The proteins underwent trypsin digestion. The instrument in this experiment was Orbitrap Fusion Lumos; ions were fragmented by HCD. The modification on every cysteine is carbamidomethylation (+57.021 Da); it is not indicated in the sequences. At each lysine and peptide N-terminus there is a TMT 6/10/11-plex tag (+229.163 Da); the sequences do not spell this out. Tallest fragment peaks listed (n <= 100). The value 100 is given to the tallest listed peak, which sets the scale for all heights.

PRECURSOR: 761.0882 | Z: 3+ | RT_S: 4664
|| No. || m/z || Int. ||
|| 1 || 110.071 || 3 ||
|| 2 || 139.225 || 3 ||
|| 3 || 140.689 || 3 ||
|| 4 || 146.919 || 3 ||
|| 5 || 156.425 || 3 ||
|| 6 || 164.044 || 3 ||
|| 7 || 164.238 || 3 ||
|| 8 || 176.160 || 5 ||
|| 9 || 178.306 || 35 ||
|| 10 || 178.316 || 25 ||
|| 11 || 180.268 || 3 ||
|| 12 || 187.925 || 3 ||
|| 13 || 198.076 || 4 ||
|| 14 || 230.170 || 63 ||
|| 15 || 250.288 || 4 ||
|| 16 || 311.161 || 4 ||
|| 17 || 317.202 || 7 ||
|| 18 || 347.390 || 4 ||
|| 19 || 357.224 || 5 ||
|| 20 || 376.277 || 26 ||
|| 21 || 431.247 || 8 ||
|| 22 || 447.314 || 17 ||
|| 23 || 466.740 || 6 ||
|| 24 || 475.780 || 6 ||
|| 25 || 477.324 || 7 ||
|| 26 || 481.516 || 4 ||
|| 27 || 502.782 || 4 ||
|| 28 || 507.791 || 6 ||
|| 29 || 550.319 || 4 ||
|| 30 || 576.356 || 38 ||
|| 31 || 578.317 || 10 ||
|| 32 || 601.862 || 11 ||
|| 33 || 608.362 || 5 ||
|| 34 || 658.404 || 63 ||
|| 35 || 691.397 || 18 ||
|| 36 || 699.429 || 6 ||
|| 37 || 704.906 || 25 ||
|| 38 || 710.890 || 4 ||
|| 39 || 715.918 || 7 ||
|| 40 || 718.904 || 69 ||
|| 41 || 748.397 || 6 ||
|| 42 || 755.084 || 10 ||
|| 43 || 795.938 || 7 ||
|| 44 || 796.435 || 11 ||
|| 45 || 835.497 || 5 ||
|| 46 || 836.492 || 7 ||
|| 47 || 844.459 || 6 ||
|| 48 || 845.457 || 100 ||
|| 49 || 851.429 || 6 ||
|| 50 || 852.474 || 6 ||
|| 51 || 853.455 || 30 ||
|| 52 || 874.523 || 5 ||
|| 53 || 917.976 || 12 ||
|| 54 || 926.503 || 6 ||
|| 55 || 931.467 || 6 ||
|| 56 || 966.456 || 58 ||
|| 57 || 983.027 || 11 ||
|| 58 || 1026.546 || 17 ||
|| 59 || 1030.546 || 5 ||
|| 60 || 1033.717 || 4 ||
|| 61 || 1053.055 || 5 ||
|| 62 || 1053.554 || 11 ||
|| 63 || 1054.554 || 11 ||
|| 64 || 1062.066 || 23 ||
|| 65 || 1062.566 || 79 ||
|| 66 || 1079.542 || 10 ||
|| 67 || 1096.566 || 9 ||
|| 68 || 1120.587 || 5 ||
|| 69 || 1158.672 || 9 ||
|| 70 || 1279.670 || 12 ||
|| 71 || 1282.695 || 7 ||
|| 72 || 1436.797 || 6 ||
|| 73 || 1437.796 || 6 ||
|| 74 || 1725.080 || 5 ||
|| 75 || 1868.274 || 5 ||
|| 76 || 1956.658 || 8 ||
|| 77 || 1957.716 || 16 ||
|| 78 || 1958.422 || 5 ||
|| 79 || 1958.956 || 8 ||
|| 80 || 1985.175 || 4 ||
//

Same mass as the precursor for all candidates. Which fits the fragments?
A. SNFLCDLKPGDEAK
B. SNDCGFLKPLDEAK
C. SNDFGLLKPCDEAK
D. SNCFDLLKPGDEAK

The answer is SNFLCDLKPGDEAK, option A.

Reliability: 0.99
Ions assigned:
230.170 → intact tag
317.202 → b1
376.277 → y1
431.247 → b2
447.314 → y2
550.319 → a3
576.356 → y3
578.317 → b3
601.862 → y7^2+
658.404 → y8^2+
691.397 → b4
715.918 → y9^2+
718.904 → b8^2+
748.397 → y5
755.084 → parent-H2O^3+
795.938 → b10^2+
796.435 → b10^2+ isotope
845.457 → y6
851.429 → b5
852.474 → y11^2+
853.455 → b11^2+
917.976 → b12^2+
966.456 → b6
983.027 → y13^2+
1079.542 → b7
1436.797 → b8
1437.796 → b8 isotope